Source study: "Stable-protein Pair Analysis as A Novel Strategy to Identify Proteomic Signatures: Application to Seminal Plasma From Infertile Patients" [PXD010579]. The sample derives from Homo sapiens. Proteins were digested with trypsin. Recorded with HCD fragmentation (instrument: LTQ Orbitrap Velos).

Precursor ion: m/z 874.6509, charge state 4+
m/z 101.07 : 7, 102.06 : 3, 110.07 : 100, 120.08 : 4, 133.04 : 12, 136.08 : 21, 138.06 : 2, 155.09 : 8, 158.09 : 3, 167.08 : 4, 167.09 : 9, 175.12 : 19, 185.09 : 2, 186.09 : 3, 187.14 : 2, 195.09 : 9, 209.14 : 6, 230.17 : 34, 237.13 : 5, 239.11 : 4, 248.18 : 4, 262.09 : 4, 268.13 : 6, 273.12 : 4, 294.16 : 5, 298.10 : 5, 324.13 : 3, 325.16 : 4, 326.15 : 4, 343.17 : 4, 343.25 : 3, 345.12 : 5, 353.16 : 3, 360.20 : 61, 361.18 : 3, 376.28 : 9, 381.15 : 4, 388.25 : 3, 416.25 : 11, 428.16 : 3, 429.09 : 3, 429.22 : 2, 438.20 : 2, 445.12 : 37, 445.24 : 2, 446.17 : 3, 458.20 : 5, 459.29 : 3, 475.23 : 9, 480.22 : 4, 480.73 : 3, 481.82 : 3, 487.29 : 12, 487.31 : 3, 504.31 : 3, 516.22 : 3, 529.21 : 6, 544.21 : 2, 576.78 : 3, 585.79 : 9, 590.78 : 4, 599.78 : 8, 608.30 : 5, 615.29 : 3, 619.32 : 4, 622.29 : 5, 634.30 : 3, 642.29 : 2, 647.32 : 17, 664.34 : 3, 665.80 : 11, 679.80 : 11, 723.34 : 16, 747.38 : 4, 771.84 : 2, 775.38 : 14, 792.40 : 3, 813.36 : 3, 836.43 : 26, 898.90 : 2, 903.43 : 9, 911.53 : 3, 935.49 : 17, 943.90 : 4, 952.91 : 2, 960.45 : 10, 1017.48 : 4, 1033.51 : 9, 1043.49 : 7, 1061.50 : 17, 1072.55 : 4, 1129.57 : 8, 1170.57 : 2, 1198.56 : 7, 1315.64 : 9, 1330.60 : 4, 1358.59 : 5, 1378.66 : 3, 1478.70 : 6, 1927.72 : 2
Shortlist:
#1 (+229.16)-WAC(+57.02)QQGTHC(+57.02)PSTC(+57.02)TLYGEGHVITFDGQR (near certain, 99%)
Modifications: a TMT 6/10/11-plex tag on the N-terminus, carbamidomethylation on C3, carbamidomethylation on C9 and carbamidomethylation on C13 | Chemical formula: C146[13C]4H224N43[15N]O47S3 | Error: -0.3 ppm | Intensity explained: 77% | Cleavages seen: 22 of 27 | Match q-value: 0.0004 | From protein: Mucin-6 (MUC6, Q6W4X9) | Location: 856-883 | Observed mass: 3494.574 Da | Order not fixed by the main ion series: P10-S11, T12-T14, G17-E18, G26-Q27
Fragment ions: 101.07: Q immonium; 102.06: E immonium; 110.07: H immonium; 120.08: F immonium; 133.04: C(cam) immonium; 136.08: Y immonium; 158.09: y(1)-NH3; 167.08: internal PS-H2O; 167.09: internal GH-CO; 175.12: y(1); 185.09: internal PS; 186.09: internal QG; 195.09: internal GH; 209.14: internal HV-CO; 230.17: cleaved tag; 237.13: internal HV; 239.11: internal TH; 262.09: internal TC(+57.02); 294.16: internal GHV; 298.10: internal HC(+57.02); 324.13: internal EGH; 343.17: y(3)-NH3; 345.12: internal C(+57.02)PS; 360.20: y(3); 381.15: internal GEGH; 388.25: a(1); 416.25: b(1); 446.17: internal C(+57.02)PST; 458.20: y(4)-NH3; 459.29: a(2); 475.23: y(4); 487.29: b(2); 590.78: b(8)-H2O(2+); 599.78: b(8)(2+); 619.32: a(3); 622.29: y(5); 647.32: b(3); 679.80: b(9)(2+); 723.34: y(6); 747.38: a(4); 771.84: b(11)(2+); 775.38: b(4); 813.36: b(12)-H2O(2+); 836.43: y(7); 903.43: b(5); 935.49: y(8); 943.90: b(14)-H2O(2+); 952.91: b(14)(2+); 960.45: b(6); 1033.51: a(7); 1043.49: b(7)-H2O; 1061.50: b(7); 1072.55: y(9); 1129.57: y(10); 1170.57: a(8); 1198.56: b(8); 1315.64: y(12); 1330.60: b(21)(2+); 1358.59: b(9); 1478.70: y(13)